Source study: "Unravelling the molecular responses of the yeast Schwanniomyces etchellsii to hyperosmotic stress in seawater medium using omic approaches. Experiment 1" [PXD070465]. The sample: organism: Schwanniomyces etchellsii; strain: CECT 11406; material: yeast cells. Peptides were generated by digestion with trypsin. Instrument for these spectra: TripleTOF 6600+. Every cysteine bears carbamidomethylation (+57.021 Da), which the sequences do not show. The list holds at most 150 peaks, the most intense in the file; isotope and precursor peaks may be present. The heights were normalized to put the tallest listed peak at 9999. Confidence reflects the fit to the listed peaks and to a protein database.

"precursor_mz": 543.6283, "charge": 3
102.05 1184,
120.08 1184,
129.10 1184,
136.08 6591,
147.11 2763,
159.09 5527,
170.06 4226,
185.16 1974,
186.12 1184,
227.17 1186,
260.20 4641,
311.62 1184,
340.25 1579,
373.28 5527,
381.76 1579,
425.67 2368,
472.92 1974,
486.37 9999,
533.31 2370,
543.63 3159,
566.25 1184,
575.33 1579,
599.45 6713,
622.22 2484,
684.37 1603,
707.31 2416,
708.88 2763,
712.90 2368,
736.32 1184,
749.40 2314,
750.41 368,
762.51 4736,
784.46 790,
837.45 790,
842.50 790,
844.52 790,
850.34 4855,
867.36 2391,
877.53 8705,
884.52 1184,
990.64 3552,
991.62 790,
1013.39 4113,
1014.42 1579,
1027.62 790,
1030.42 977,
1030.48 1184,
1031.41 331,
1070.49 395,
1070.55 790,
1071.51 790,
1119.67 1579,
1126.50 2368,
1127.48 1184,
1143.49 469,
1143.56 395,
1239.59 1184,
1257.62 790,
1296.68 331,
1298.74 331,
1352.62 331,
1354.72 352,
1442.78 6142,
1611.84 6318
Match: WGEHEIDYILILK
Certainty: 99%
Calculated monoisotopic mass: 1627.8610 Da
Explained intensity: 55%
Fragment matches:
129.10 y1-H2O
136.08 Y immonium
147.11 y1
159.09 W immonium
227.17 int IL
260.20 y2
373.28 y3
381.76 y6++
486.37 y4
543.63 prec+++
599.45 y5
684.37 y11-H2O++
712.90 y12-H2O++
762.51 y6
867.36 b7
877.53 y7
990.64 y8
1030.42 b8
1119.67 y9
1143.49 b9
1442.78 y12